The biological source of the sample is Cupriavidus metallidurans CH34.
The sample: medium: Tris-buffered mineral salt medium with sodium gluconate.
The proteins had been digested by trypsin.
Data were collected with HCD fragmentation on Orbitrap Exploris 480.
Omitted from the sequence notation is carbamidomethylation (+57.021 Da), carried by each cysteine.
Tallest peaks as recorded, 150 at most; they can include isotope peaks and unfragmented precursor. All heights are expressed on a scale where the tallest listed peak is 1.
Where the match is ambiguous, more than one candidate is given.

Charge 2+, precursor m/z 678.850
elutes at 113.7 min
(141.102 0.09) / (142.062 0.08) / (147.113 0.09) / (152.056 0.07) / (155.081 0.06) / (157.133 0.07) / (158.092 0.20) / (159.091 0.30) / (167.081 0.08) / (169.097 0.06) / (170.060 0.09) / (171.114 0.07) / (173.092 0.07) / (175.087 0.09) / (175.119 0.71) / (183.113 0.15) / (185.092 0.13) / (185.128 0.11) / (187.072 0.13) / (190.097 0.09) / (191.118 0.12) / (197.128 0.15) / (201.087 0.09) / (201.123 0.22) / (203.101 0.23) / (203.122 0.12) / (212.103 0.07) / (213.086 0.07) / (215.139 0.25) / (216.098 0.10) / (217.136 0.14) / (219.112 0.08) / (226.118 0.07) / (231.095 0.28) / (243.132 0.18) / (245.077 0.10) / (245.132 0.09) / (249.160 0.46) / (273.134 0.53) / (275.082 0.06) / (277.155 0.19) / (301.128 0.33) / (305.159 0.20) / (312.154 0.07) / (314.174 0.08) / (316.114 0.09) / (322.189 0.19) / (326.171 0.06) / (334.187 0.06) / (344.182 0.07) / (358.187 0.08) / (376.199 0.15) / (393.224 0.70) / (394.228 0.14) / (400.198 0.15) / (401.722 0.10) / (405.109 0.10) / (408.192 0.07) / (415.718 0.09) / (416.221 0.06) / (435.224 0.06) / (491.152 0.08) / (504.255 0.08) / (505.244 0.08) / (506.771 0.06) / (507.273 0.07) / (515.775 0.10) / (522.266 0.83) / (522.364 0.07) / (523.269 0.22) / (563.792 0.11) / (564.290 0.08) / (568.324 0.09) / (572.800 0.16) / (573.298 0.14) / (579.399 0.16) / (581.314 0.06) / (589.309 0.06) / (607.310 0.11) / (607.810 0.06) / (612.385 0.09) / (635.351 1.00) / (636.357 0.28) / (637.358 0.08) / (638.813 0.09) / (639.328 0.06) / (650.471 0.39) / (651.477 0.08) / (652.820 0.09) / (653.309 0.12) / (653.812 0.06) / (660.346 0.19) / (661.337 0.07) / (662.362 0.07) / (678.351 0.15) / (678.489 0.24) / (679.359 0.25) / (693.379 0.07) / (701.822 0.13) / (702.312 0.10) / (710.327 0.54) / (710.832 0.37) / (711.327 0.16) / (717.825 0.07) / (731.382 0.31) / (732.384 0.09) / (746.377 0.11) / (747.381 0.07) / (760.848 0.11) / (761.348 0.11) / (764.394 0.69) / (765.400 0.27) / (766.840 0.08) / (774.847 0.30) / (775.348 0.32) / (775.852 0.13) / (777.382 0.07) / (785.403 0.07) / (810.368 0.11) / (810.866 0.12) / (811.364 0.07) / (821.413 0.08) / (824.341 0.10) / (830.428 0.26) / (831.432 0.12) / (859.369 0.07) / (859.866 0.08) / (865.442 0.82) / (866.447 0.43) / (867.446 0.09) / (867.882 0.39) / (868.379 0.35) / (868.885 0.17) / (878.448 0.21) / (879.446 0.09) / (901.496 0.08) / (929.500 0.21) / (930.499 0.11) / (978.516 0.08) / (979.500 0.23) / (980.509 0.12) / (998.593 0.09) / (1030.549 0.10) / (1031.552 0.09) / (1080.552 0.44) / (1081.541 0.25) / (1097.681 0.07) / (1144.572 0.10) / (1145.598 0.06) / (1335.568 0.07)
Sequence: YLTTFAAWVER - very strong
Modifications: none | Elemental formula: C65H93N15O17 | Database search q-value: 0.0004 | Taxon: Cupriavidus metallidurans | Residues whose order the peaks leave open: Y1-L2, W8-E10
Matched peaks: 175.119 is y1+ | 249.160 is a2+ | 1080.552 is y9+ | 731.382 is y6+ | 159.091 is immonium W | 979.500 is y8+ | 878.448 is y7+ | 158.092 is y1-NH3+ | 277.155 is b2+ | 660.346 is y5+ | 980.509 is y8+ iso1 | 732.384 is y6+ iso1 | 879.446 is y7+ iso1 | 589.309 is y4+